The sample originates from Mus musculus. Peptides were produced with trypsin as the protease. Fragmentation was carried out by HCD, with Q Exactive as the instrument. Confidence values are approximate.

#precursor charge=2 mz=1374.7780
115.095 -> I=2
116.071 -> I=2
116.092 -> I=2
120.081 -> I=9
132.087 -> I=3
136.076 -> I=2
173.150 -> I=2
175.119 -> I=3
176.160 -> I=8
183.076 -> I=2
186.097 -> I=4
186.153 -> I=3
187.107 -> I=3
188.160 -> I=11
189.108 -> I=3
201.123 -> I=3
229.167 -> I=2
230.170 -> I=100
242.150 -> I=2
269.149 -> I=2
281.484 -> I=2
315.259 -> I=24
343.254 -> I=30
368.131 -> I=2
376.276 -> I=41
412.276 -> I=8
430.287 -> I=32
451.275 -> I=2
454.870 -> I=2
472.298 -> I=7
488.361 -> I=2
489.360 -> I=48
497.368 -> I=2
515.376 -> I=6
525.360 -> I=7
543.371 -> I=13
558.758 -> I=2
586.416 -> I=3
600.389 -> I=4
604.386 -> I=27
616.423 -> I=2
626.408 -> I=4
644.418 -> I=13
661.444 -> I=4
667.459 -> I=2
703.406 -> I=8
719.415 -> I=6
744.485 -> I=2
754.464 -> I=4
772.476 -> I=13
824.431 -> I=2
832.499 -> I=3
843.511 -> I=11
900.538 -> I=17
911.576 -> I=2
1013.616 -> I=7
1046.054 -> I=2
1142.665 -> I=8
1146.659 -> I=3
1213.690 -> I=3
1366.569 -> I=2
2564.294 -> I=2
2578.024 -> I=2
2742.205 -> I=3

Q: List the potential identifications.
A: [+229.1629]-ISLTQAGLEALFESNLLDDLK[+229.1629]
Confidence in the match: confident, 99%

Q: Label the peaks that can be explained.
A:
376.28 → y1
489.36 → y2
604.39 → y3
719.42 → y4
832.50 → y5
1146.66 → y8
343.25 → b1
430.29 → b2
543.37 → b3
644.42 → b4
772.48 → b5
843.51 → b6
900.54 → b7
1013.62 → b8
1142.67 → b9
1213.69 → b10
412.28 → b2-H2O
525.36 → b3-H2O
626.41 → b4-H2O
754.46 → b5-H2O
315.26 → a1
515.38 → a3
616.42 → a4
744.49 → a5
201.12 → int. SL
242.15 → int. AGL
120.08 → immonium F
230.17 → tag ion

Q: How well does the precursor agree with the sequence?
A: By calculation the m/z is 1374.7754, which means an error of +1.9 ppm.

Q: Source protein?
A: 26S proteasome non-ATPase regulatory subunit 5 (Psmd5, Q8BJY1), residues 152 to 172.

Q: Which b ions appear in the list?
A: b1, b2, b3, b4, b5, b6, b7, b8, b9 and b10.

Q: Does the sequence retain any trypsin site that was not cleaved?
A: Missed cleavages: none.